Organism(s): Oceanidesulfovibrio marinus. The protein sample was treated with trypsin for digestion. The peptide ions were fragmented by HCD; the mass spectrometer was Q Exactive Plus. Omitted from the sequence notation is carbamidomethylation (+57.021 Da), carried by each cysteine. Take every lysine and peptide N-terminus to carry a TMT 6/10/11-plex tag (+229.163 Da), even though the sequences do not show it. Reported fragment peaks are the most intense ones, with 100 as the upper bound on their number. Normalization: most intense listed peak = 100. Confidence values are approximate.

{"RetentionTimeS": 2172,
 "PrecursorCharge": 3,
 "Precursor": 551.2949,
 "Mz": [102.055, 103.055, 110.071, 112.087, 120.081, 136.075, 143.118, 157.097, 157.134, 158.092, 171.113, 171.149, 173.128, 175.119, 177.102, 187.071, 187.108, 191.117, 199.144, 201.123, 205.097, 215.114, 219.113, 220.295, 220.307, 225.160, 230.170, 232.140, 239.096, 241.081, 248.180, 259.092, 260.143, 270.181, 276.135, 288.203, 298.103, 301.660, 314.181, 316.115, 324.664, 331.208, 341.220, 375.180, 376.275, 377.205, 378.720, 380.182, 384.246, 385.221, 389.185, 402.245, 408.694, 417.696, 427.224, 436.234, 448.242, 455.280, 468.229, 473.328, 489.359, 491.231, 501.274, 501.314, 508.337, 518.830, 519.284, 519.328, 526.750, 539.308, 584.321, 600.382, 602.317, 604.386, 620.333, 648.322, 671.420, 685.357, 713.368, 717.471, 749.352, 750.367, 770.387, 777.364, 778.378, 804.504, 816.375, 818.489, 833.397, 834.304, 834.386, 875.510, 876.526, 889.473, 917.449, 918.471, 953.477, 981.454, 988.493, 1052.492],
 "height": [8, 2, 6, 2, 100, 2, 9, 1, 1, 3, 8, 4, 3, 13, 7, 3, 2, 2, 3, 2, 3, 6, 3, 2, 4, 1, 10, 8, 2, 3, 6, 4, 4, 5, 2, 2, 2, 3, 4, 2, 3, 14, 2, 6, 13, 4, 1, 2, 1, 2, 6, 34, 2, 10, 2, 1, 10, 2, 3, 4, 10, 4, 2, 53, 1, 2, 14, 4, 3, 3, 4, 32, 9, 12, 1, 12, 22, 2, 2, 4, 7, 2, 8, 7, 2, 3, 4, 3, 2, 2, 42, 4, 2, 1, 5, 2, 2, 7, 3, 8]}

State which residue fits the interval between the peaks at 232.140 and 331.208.
Observed difference: 99.068. Matching residue: valine (V). Residue mass: 99.068.

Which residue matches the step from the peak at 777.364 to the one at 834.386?
Here the gap is 57.022, a match for glycine (G) with its residue mass of 57.021.

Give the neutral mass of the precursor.
1650.863 Da = 3 × (m/z − 1.00728).

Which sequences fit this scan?
M[+15.9949]AAEEGFAVVAVGR
Assignment confidence: confident, 99%

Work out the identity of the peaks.
102.055 = immonium E | 112.087 = immonium R-NH3 | 120.081 = immonium F | 143.118 = internal AV-CO | 157.097 = internal VG | 158.092 = y1-NH3 | 171.113 = internal AV | 171.149 = internal VV-CO | 175.119 = y1 | 177.102 = internal GF-CO | 187.071 = internal EG | 191.117 = internal FA-CO | 199.144 = internal VV | 205.097 = internal GF | 215.114 = y2-NH3 | 219.113 = internal FA | 230.170 = cleaved tag | 232.140 = y2 | 241.081 = internal EE-H2O | 259.092 = internal EE | 270.181 = internal AVV | 276.135 = internal GFA | 298.103 = internal EEG-H2O | 314.181 = y3-NH3 | 316.115 = internal EEG | 331.208 = y3 | 341.220 = internal AVVA | 377.205 = b1 | 384.246 = b2-CH4SO | 385.221 = y4-NH3 | 402.245 = y4 | 448.242 = b2 | 455.280 = b3-CH4SO | 501.274 = b3-H2O | 501.314 = y5 | 519.284 = b3 | 584.321 = b4-CH4SO | 600.382 = y6 | 648.322 = b4 | 671.420 = y7 | 713.368 = b5-CH4SO | 770.387 = b6-CH4SO | 777.364 = b5 | 816.375 = b6-H2O | 818.489 = y8 | 834.386 = b6 | 875.510 = y9 | 981.454 = b7 | 988.493 = b8-CH4SO | 1052.492 = b8

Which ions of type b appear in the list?
b1, b2, b3, b4, b5, b6, b7 and b8.

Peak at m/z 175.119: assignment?
The ion y1 gives the peak at m/z 175.119; it corresponds to the last residue (R), charge 1+.

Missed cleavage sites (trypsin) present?
No missed sites.

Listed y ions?
y1, y2, y3, y4, y5, y6, y7, y8 and y9.